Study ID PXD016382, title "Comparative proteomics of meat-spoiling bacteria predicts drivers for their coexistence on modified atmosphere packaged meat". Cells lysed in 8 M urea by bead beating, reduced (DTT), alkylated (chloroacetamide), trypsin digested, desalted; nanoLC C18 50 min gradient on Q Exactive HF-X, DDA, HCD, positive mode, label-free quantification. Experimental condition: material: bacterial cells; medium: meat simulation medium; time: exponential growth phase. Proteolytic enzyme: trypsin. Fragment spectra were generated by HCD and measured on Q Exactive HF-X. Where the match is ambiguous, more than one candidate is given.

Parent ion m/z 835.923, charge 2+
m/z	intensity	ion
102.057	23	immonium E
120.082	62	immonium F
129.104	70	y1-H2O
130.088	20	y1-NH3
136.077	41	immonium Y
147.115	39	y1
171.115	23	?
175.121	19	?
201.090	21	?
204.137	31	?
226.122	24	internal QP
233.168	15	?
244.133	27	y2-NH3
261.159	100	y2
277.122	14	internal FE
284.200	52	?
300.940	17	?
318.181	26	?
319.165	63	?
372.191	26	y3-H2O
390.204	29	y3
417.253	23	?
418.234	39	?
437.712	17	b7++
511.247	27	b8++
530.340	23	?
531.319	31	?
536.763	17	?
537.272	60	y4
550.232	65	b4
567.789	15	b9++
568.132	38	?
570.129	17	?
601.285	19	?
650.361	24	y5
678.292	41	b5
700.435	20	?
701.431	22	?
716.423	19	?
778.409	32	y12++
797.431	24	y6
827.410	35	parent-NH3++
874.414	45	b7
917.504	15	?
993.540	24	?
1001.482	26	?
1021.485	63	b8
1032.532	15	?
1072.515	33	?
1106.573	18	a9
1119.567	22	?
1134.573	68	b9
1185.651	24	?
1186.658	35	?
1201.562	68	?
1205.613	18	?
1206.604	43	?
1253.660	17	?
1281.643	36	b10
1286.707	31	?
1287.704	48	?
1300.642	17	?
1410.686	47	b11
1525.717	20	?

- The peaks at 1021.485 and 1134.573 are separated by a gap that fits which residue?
  With a residue mass of 113.084, leucine or isoleucine (L/I) matches the gap of 113.088.

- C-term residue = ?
  Residue: lysine (K).

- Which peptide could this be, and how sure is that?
  DRYDQPVFLFENK (almost certain)

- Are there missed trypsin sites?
  The count is 1, after R2.

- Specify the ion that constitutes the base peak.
  The ion y2 accounts for m/z 261.159: the last 2 residues (NK), charge 1+.

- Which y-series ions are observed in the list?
  y1, y2, y3, y4, y5, y6 and y12.